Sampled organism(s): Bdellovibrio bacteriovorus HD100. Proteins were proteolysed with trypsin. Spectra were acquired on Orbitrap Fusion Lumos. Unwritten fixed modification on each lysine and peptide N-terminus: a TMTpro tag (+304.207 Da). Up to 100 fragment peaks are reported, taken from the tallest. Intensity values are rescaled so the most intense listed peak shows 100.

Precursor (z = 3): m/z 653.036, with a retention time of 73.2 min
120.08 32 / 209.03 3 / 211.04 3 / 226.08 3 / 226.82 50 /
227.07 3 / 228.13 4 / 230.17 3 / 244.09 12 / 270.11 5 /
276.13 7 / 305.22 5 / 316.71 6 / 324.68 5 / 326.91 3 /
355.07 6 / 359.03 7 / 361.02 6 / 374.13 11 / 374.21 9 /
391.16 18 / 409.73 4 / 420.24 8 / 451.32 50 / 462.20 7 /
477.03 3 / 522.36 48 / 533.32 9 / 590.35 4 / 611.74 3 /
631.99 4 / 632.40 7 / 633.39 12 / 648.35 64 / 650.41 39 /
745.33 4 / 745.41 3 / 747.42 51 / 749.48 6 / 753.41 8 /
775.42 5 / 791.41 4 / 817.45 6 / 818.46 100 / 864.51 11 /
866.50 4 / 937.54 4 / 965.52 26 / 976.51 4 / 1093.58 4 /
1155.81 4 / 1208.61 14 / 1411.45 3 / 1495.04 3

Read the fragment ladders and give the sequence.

In neutral form, the 3+ precursor at m/z 653.036 has a mass of 1956.086 Da.

We read the y series from the C-terminus, starting from water plus a proton (19.018):
y1 451.32: +432.30 = K(+304.21)
y2 522.36: +71.04 = A
y3 650.41: +128.05 = Q
y4 749.48: +99.07 = V
y5 864.51: +115.03 = D
Spacing between the final y ion and MH+: 1092.58 = an unread stretch

Reading the b ions from the N-terminus, with a proton (1.007) as the start:
b1 420.24: +419.23 = D with the terminal +304.21
b2 533.32: +113.08 = L/I
b3 648.35: +115.03 = D
b4 747.42: +99.07 = V
b5 818.46: +71.04 = A
b6 965.52: +147.06 = F
b7 1093.58: +128.06 = Q
b8 1208.61: +115.03 = D

The spectrum matches DIDVAFQDVQAK, whose calculated mass is 1956.081 Da. These steps cannot tell L from I.

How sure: 0.99
Peak identities:
mz,ion
120.08,Imm-F
228.13,VQ internal
244.09,QD internal
276.13,FQ internal
305.22,whole tag
391.16,FQD internal
420.24,b1
451.32,y1
462.20,AFQD internal
522.36,y2
533.32,b2
632.40,y3-H2O
633.39,y3-NH3
648.35,b3
650.41,y3
747.42,b4
749.48,y4
818.46,b5
864.51,y5
937.54,a6
965.52,b6
1093.58,b7
1208.61,b8